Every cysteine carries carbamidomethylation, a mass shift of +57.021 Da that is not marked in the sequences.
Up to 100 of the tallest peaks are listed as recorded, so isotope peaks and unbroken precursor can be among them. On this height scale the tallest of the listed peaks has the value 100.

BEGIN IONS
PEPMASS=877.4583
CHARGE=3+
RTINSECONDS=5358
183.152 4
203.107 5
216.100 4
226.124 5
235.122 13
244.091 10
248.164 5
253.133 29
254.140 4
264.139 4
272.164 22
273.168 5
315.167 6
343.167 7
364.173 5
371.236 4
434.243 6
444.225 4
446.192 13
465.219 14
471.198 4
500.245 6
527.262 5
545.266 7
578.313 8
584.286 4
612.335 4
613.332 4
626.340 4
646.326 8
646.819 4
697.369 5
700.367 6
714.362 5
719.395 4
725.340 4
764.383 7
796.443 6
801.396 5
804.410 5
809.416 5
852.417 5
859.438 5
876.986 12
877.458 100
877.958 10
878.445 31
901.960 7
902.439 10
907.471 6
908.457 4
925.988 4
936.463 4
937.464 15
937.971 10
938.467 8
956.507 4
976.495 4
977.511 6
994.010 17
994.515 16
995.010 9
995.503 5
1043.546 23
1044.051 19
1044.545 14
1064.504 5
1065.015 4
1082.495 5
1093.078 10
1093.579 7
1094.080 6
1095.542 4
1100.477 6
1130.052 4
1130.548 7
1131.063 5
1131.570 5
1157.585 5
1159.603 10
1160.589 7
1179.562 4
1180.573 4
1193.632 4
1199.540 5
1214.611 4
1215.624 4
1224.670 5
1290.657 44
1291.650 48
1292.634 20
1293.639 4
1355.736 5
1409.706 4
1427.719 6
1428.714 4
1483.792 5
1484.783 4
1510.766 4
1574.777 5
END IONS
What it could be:
1) TTNEVVLAVEFHPTDANTIITCGK: 99%
Modifications: only the fixed ones
Molecular formula: C114H184N30O39S
Monoisotopic mass: 2629.3058 Da
Precursor error: +18.0 ppm
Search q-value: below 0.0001
Protein match: Echinoderm microtubule-associated protein-like 4 (EML4, Q9HC35)
Residues: 407-430
Neutral mass: 2629.353 Da
Assigned peaks: 364.173 (y3) | 465.219 (y4) | 578.313 (y5) | 977.511 (y9) | 1290.657 (y12) | 1427.719 (y13) | 714.362 (y13^2+) | 1574.777 (y14) | 852.417 (y15^2+) | 901.960 (y16^2+) | 937.464 (y17^2+) | 994.010 (y18^2+) | 1043.546 (y19^2+) | 1093.078 (y20^2+) | 1157.585 (y21^2+) | 1214.611 (y22^2+) | 203.107 (b2) | 446.192 (b4) | 545.266 (b5) | 1409.706 (y13-18) | 343.167 (int(NEV)) | 937.971 (y17^2+ M+1) | 938.467 (y17^2+ M+2) | 994.515 (y18^2+ M+1) | 995.010 (y18^2+ M+2) | 995.503 (y18^2+ M+3) | 1044.051 (y19^2+ M+1) | 1044.545 (y19^2+ M+2) | 1093.579 (y20^2+ M+1) | 1094.080 (y20^2+ M+2) | 1291.650 (y12 M+1) | 1428.714 (y13 M+1)

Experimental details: Source organism: Homo sapiens. Experimental condition: strain: HK-2; material: cells; treatment: sodium oxalate. Proteins were digested with trypsin. MS instrument: Q Exactive | fragmentation: HCD.